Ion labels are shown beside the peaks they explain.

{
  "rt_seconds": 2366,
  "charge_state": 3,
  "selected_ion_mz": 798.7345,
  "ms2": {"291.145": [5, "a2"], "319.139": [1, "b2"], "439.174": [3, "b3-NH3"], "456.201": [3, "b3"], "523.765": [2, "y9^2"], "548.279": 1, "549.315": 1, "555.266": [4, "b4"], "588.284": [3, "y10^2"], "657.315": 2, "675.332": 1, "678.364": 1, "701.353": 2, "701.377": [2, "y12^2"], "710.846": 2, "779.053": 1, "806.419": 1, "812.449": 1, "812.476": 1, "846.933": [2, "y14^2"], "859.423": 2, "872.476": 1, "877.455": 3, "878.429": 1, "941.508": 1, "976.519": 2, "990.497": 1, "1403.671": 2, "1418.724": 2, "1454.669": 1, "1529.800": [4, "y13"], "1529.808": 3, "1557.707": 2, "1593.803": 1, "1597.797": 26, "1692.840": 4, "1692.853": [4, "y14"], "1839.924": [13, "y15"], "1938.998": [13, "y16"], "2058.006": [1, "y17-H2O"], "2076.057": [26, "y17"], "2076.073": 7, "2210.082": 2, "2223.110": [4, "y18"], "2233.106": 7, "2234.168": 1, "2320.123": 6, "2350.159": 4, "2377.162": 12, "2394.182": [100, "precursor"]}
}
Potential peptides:
1. (+57.02)-NFHVFYQLLEGGEEETLRR: 0.70
2. NFH(+57.02)VFYQLLEGGEEETLRR: 0.10
The doubt is over which residue is modified.
Precursor neutral mass: 2393.182 Da

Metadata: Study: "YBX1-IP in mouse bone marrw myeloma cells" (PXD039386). The sample material stems from Mus musculus. The sample: material: bone marrow myeloma cells; treatment: immunoprecipitation with anti-YBX1 antibody; extract: YBX1 immunoprecipitate, in-gel trypsin digest. enzyme=trypsin. Which instrument and fragmentation? Q Exactive HF and CID.